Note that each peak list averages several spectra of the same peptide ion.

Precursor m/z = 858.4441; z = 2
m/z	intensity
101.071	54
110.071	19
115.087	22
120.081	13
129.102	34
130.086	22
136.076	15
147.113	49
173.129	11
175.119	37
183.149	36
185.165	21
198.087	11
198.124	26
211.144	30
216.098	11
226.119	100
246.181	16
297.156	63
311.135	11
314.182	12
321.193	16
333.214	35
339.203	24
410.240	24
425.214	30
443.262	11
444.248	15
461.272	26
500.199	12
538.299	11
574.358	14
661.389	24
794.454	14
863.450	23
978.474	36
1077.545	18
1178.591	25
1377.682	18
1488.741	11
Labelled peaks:
  101.071 imm. Q
  129.102 y1-H2O
  130.086 y1-NH3
  147.113 y1
  183.149 a2
  198.087 int QS-H2O
  198.124 int PQ-CO
  211.144 b2
  216.098 int QS
  226.119 int PQ
  246.181 y2
  297.156 int PQA
  321.193 b3-H2O
  333.214 y3
  339.203 b3
  410.240 b4
  425.214 int PQAQ
  443.262 y4-H2O
  444.248 y4-NH3
  461.272 y4
  538.299 b5
  574.358 y5
  661.389 y6
  863.450 y8
  978.474 y9
  1077.545 y10
  1178.591 y11
  1377.682 y13
Likeliest peptide: LPQAQTVN(+0.98)SDSLQSVK, probability 0.99
Modified residues: deamidation on N8; Chemical formula: C72H122N20O28; Intensity explained: 80%; Backbone bonds with an ion: 13 of 15; Protein match: Cation efflux system protein CusC (cusC, P77211); Organism: Escherichia coli; Order taken from the database: L1-P2, S9-D10

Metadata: The sample was prepared from Escherichia coli. The method of fragmentation was HCD.